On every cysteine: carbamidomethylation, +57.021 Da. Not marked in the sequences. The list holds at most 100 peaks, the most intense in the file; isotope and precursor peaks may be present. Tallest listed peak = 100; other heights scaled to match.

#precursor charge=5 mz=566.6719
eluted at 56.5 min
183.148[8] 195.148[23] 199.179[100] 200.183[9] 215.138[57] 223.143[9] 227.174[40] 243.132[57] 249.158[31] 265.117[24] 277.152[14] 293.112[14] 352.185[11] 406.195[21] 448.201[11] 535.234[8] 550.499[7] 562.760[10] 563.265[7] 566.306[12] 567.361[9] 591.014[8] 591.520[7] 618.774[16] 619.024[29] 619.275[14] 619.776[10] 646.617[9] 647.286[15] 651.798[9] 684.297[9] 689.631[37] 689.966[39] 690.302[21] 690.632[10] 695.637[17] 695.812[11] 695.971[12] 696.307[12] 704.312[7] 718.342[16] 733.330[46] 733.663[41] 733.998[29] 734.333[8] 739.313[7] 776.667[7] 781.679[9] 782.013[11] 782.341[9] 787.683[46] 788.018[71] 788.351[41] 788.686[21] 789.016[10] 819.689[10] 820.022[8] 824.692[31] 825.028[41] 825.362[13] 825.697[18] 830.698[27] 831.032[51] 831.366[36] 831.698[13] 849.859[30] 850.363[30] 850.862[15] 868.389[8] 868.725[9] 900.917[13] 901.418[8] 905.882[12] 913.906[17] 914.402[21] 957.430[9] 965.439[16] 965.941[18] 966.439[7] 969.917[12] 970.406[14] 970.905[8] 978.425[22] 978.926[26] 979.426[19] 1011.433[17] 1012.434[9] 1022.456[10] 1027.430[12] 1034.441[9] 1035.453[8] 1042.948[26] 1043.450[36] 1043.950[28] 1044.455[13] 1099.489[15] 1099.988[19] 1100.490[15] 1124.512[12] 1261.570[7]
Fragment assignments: -
Peptide: no peptide assigned

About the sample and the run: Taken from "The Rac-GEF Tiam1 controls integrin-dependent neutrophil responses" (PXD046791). The biological source of the sample is Mus musculus. Digested with trypsin. Precursors were fragmented using HCD; instrument: Orbitrap Fusion Lumos.